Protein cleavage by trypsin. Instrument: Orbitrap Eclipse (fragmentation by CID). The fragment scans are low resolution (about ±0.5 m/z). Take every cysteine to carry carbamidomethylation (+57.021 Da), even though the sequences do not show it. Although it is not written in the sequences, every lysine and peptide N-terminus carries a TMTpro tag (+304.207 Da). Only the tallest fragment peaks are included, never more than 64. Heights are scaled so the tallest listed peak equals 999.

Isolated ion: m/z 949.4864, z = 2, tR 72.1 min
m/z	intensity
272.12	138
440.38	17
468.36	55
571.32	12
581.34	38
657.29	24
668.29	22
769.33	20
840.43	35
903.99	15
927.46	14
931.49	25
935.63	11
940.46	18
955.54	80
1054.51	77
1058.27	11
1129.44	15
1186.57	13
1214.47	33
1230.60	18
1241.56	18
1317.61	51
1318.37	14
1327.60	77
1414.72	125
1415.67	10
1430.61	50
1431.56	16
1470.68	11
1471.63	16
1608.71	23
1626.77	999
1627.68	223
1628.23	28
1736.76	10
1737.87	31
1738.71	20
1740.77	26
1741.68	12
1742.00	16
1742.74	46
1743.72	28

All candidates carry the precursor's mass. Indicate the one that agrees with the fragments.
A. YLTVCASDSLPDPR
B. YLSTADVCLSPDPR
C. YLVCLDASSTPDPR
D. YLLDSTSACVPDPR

Option B.

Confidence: 99%
Peak labels:
272.12,y2+
468.36,b1+
571.32,y5+
581.34,b2+
668.29,b3+
769.33,b4+
840.43,b5+
955.54,b6+
1054.51,b7+
1214.47,b8+
1317.61,y12+
1327.60,b9+
1414.72,b10+
1415.67,b10+ M+1
1430.61,y13+
1431.56,y13+ M+1
1608.71,b12-H2O+
1626.77,b12+
1627.68,b12+ M+1